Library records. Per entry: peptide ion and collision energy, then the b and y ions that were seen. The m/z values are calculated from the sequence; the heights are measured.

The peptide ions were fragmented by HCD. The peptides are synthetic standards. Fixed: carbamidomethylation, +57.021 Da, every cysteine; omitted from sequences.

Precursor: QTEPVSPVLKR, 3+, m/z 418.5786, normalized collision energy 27
175.119,13 [y1] 208.653,2 [y3(2+)] 230.114,7 [b2] 258.187,2 [y4(2+)] 303.214,9 [y2]
306.713,69 [y5(2+)] 350.229,66 [y6(2+)] 359.156,4 [b3] 399.763,12 [y7(2+)] 416.298,36 [y3]
448.290,100 [y8(2+)] 456.209,2 [b4] 512.811,3 [y9(2+)] 515.366,22 [y4] 555.277,3 [b5]
563.335,2 [y10(2+)] 612.419,78 [y5] 642.309,2 [b6] 699.451,62 [y6] 798.520,9 [y7]
895.572,4 [y8]

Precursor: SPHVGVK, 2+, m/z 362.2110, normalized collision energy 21
147.113,8 [y1] 185.092,10 [b2] 246.181,1 [y2] 270.169,100 [y5(2+)] 303.203,5 [y3]
318.695,29 [y6(2+)] 322.151,3 [b3] 402.271,8 [y4] 421.219,2 [b4] 478.241,2 [b5]
539.330,21 [y5] 577.309,6 [b6] 636.383,2 [y6]

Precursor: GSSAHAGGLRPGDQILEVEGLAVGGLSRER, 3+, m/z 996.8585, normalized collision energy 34
175.119,42 [y1] 304.162,5 [y2] 359.204,5 [y6(2+)] 387.714,12 [y7(2+)] 440.189,22 [b5]
472.767,7 [y9(2+)] 511.226,17 [b6] 557.820,46 [y11(2+)] 582.281,9 [b13(2+)] 622.341,5 [y12(2+)]
646.311,21 [b14(2+)] 671.875,27 [y13(2+)] 702.853,23 [b15(2+)] 717.400,5 [y6] 738.353,5 [b9]
759.395,21 [b16(2+)] 774.422,14 [y7] 823.916,38 [b17(2+)] 894.454,17 [b10] 913.510,58 [y17(2+)]
937.971,10 [b19(2+)] 944.527,10 [y9] 966.482,20 [b20(2+)] 991.507,100 [b11] 1023.024,17 [b21(2+)]
1048.061,13 [y20(2+)] 1058.543,10 [b22(2+)] 1114.633,9 [y11] 1163.555,32 [b13] 1243.675,8 [y12]
1343.723,8 [y26(2+)] 1407.728,12 [b29(2+)] 1646.824,10 [b17]